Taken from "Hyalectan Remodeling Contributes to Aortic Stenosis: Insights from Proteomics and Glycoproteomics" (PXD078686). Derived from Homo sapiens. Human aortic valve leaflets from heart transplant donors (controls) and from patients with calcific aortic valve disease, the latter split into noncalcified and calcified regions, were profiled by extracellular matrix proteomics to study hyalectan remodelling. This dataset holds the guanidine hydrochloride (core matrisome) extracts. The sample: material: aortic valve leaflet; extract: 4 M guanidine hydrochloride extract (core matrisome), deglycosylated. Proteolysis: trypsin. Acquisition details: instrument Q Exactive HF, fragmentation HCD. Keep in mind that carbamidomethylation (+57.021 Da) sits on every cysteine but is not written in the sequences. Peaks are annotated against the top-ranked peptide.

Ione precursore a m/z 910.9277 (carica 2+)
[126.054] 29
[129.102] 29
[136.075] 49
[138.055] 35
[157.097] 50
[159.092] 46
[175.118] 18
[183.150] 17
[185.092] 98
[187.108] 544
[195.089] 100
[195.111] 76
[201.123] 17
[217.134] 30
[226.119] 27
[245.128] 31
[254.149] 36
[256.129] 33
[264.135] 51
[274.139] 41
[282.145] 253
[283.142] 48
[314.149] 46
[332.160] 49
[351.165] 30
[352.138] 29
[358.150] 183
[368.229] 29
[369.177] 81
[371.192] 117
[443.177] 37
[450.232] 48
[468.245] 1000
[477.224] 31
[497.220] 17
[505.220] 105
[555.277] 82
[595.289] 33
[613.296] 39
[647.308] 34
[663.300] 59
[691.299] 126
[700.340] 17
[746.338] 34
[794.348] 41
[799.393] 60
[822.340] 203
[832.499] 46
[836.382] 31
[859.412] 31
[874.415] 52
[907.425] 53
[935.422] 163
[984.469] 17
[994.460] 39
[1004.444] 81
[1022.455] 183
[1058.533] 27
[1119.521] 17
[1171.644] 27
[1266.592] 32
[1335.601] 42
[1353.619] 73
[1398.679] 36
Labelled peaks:
187.108 → y2
274.139 → y3
371.192 → y4
468.245 → y5
555.277 → y6
799.393 → y8
195.089 → b2
358.150 → b3
505.220 → b4
691.299 → b5
822.340 → b6
935.422 → b7
1022.455 → b8
1353.619 → b11
256.129 → y3-H2O
450.232 → y5-H2O
1004.444 → b8-H2O
1335.601 → b11-H2O
477.224 → a4
663.300 → a5
794.348 → a6
907.425 → a7
994.460 → a8
157.097 → int. SP-CO
185.092 → int. SP
201.123 → int. LS
217.134 → int. PF-CO
245.128 → int. PF
264.135 → int. SPP-H2O
282.145 → int. SPP
314.149 → int. SPF-H2O
332.160 → int. SPF
369.177 → int. SPPS
497.220 → int. YFW
613.296 → int. PFSPPS
136.075 → Imm-Y
159.092 → Imm-W
Assignment: GHYFWMLSPFSPPSPA (high, 99%)
Monoisotopic mass: 1819.8392 Da
Bond coverage: 12 of 15
Taxon: Homo sapiens
Precursor neutral mass: 1819.841 Da
Peptide ends: one end was not made by the enzyme
Order taken from the database: G1-H2, P9-F10, P15-A16